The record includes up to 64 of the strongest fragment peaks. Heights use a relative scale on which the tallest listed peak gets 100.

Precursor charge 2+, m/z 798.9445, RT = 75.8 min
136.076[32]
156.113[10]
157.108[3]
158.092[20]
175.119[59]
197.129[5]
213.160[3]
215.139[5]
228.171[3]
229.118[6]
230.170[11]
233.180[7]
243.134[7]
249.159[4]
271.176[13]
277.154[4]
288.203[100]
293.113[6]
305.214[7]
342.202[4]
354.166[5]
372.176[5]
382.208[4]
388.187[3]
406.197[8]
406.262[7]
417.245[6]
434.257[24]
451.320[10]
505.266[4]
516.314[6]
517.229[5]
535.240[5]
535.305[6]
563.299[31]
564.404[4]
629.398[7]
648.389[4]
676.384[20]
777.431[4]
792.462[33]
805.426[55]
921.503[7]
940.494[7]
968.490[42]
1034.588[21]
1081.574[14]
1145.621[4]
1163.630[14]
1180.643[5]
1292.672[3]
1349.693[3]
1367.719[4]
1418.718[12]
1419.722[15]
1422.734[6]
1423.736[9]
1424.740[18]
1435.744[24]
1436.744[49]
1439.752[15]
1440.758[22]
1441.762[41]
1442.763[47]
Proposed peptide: [TMTpro]-EEIEYLVELR
Match confidence: secure
Competing matches: nothing close
Calculated monoisotopic mass: 1595.8731 Da
Bonds covered: 9 of 9
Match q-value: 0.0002
Species: Rattus norvegicus
Measured neutral mass: 1595.874 Da
Peak labels: 136.076 = Y immonium, 157.108 = y_1-18, 158.092 = y_1-17, 175.119 = y_1, 213.160 = internal LV, 215.139 = internal EI-28, 229.118 = internal VE, 243.134 = internal EI, 249.159 = internal YL-28, 271.176 = y_2-17, 277.154 = internal YL, 288.203 = y_2, 293.113 = internal EY, 305.214 = cleaved tag, 342.202 = internal LVE, 354.166 = internal EIE-18, 372.176 = internal EIE, 388.187 = internal IEY-18, 406.197 = internal IEY, 406.262 = a_1, 417.245 = y_3, 434.257 = b_1, 505.266 = internal EYLV, 516.314 = y_4, 535.240 = internal EIEY, 535.305 = a_2, 563.299 = b_2, 629.398 = y_5, 648.389 = a_3, 676.384 = b_3, 777.431 = a_4, 792.462 = y_6, 805.426 = b_4, 921.503 = y_7, 940.494 = a_5, 968.490 = b_5, 1034.588 = y_8, 1081.574 = b_6, 1145.621 = y_9-18, 1163.630 = y_9, 1180.643 = b_7

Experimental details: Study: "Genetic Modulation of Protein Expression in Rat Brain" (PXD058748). Source species: Rattus norvegicus. The sample: material: whole brain. Protein digestion was performed with trypsin. Fragment spectra were generated by HCD and measured on Orbitrap Fusion.